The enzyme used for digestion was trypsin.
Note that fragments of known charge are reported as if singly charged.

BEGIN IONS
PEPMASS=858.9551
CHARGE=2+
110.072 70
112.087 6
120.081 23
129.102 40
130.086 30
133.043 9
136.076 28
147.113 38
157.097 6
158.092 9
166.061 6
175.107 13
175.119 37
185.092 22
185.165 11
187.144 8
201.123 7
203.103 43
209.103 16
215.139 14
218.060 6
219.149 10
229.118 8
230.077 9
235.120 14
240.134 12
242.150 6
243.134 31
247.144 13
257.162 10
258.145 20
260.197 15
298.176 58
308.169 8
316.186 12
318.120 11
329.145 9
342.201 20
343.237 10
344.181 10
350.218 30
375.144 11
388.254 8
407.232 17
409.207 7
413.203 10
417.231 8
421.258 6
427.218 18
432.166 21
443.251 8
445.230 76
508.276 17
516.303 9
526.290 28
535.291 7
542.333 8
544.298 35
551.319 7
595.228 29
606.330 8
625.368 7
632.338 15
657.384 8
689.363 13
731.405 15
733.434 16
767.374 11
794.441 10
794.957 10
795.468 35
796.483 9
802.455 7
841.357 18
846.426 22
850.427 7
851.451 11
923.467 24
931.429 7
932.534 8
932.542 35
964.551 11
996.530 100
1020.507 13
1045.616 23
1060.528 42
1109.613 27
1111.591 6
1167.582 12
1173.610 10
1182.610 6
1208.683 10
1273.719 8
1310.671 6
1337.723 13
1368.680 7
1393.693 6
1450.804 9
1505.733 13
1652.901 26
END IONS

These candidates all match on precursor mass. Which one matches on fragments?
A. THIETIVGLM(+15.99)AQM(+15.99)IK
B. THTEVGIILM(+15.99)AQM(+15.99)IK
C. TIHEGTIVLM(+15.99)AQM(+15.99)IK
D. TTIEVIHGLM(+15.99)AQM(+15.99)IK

D, namely TTIEVIHGLM(+15.99)AQM(+15.99)IK.

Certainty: secure, 99%
Annotation: 147.11 (y_1); 260.20 (y_2); 407.23 (y_3); 535.29 (y_4); 606.33 (y_5); 923.47 (y_8); 1060.53 (y_9); 1173.61 (y_10); 203.10 (b_2); 316.19 (b_3); 445.23 (b_4); 544.30 (b_5); 657.38 (b_6); 794.44 (b_7); 964.55 (b_9); 1111.59 (b_10); 1182.61 (b_11); 1310.67 (b_12); 129.10 (y_1-H2O); 130.09 (y_1-NH3); 343.24 (y_3-CH4SO); 542.33 (y_5-CH4SO); 689.36 (y_6-CH4SO); 996.53 (y_9-CH4SO); 1109.61 (y_10-CH4SO); 1208.68 (y_11-CH4SO); 1337.72 (y_12-CH4SO); 1450.80 (y_13-CH4SO); 185.09 (b_2-H2O); 298.18 (b_3-H2O); 427.22 (b_4-H2O); 526.29 (b_5-H2O); 417.23 (b_8-H2O^2); 175.11 (a_2); 516.30 (a_5); 308.17 (internal-IHG); 342.20 (internal-IEV); 344.18 (internal-TIE); 350.22 (internal-VIH); 421.26 (internal-IHGL); 443.25 (internal-TIEV); 110.07 (immonium H)